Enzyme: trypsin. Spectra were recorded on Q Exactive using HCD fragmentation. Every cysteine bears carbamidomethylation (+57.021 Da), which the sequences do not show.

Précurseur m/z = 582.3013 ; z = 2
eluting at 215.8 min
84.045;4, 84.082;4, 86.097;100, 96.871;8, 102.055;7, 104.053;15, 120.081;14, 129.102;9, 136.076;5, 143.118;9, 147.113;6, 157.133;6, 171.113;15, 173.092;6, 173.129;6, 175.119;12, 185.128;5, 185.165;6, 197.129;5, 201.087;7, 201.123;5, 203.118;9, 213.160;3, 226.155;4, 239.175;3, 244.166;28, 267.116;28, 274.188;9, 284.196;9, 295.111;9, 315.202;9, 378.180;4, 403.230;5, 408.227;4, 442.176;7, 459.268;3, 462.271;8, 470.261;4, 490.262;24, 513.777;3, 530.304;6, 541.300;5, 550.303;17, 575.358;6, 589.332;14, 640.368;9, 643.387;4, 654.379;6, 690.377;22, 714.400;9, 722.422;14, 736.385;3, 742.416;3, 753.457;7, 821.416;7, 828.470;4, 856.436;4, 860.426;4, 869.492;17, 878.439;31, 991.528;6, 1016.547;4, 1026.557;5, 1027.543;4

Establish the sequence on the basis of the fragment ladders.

Charge 2+ and m/z 582.3013 put the neutral mass of the precursor at 1162.588 Da.

The y ions, taken from the C-terminus, build up from water plus a proton (19.018):
y1 147.113: +128.095 = K
y2 244.166: +97.053 = P
y3 315.202: +71.036 = A
y4 462.271: +147.069 = F
y5 575.358: +113.087 = L/I
y6 722.422: +147.064 = F
y7 869.492: +147.070 = F
Last y ion to MH+: 294.10 = possibly F + M(+15.99), or M + Y

In the b series, reading runs from the N-terminus and begins at a proton (1.007):
b2 295.111: +294.104 = possibly F + M(+15.99), or M + Y
b3 442.176: +147.065 = F

These singly charged ions give only part of the sequence: (294.104 Da)FFLFAPK. Mass does not tell L from I, so L stands for either.

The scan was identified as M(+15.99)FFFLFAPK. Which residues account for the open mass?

Gap 294.104 -> M(+15.99)F (294.104)
Total: 1162.589 Da calculated, 1162.588 Da from the precursor.

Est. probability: 99%
Fragment assignments: 84.082: imm K-NH3; 86.097: imm L/I; 104.053: imm M; 120.081: imm F; 129.102: y1-H2O; 147.113: y1; 226.155: y2-H2O; 244.166: y2; 267.116: a2; 295.111: b2; 315.202: y3; 378.180: b3-CH4SO; 408.227: int(FFL); 442.176: b3; 462.271: y4; 550.303: parent-CH4SO++; 575.358: y5; 722.422: y6; 856.436: b7-CH4SO; 869.492: y7
Looks chimeric with: VALVEAGIIGMTVSEVR, charge 3, m/z 582.00; its peaks: 171.113: b2; 175.119: y1; 274.188: y2; 284.196: b3; 403.230: y3; 490.262: y4; 589.332: y5; 640.368: b7; 690.377: y6; 821.416: y7; 878.439: y8; 991.528: y9